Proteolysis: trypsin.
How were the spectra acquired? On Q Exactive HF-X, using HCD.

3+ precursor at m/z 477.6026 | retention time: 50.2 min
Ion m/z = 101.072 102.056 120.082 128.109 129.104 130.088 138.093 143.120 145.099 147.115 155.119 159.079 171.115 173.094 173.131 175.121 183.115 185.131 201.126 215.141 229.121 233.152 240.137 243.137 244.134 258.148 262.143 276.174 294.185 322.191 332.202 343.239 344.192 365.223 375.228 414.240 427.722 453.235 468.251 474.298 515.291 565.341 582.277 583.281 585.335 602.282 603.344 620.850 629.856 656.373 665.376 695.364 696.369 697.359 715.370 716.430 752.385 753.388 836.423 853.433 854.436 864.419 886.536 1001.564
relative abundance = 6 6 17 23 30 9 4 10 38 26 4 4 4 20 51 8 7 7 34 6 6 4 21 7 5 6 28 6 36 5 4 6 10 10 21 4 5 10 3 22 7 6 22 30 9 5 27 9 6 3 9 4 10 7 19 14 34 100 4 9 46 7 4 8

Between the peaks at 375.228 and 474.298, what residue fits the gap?
The distance between the peaks is 99.070, which fits the residue mass of valine (V), 99.068.

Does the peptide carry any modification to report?
No modification to report.

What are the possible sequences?
TAEKDGLLEVLDK
Confidence: 0.99

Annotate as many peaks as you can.
147.115 → y1
262.143 → y2
375.228 → y3
474.298 → y4
603.344 → y5
716.430 → y6
886.536 → y8
1001.564 → y9
629.856 → y11++
665.376 → y12++
173.094 → b2
602.282 → b6
715.370 → b7
585.335 → b11++
129.104 → y1-H2O
130.088 → y1-NH3
244.134 → y2-H2O
620.850 → y11-H2O++
656.373 → y12-H2O++
697.359 → b7-H2O
145.099 → a2
414.240 → int(KDGL)
102.056 → imm(E)

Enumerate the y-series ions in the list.
y1, y2, y3, y4, y5, y6, y8, y9, y11 and y12.

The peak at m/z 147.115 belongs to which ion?
Assignment for m/z 147.115: y1, i.e. the last residue (K), charge 1+.

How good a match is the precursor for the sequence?
Using the theoretical m/z of 477.5961, one obtains an error of +13.6 ppm.